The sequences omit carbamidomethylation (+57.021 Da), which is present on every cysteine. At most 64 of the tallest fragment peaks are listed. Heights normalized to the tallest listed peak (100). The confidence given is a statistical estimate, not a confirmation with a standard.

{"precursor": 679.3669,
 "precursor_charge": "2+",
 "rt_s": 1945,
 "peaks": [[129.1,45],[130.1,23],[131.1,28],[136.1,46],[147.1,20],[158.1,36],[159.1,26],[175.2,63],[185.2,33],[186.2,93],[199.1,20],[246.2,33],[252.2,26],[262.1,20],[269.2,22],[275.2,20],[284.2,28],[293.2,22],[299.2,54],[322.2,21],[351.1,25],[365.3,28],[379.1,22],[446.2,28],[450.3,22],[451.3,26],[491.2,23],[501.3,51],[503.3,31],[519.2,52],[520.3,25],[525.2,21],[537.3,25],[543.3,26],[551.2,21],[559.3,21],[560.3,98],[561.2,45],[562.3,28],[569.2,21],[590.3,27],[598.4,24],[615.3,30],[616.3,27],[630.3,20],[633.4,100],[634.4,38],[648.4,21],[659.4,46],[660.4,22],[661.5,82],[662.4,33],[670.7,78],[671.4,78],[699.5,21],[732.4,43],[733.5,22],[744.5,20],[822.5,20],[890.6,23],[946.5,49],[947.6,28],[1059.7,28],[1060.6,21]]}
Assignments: y(1)-H2O (129.1); y(1) (147.1); a(2) (158.1); b(2) (186.2); y(2) (275.2); b(3) (299.2); precursor-H2O++ (670.7); y(6) (744.5); b(8) (822.5); y(8) (946.5); y(8) isotope (947.6); y(9) (1059.7); y(9) isotope (1060.6)
Peptide matches: {"ANLLSDAHNFKK": "near certain"}
PTMs: none
Elemental formula: C60H96N18O18
Calculated monoisotopic mass: 1356.7150 Da
Precursor error: +3.1 ppm
Intensity explained: 23%
Bond coverage: 7 of 11
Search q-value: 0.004
Precursor neutral mass: 1356.719 Da
Stretches of unproven order: A1-N2, S5-D6, A7-H8, N9-F10

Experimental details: The sample derives from Trypanosoma brucei. Recorded for this sample: strain: procyclic form 29-13; material: mitochondrial extract; extract: streptavidin pulldown of biotinylated proteins; genotype: RESC6-TurboID, RESC14 RNAi. Protein cleavage by trypsin. Run on Orbitrap Fusion Lumos, fragmented with HCD. Fragment masses are of low resolution, good to about 0.5 m/z.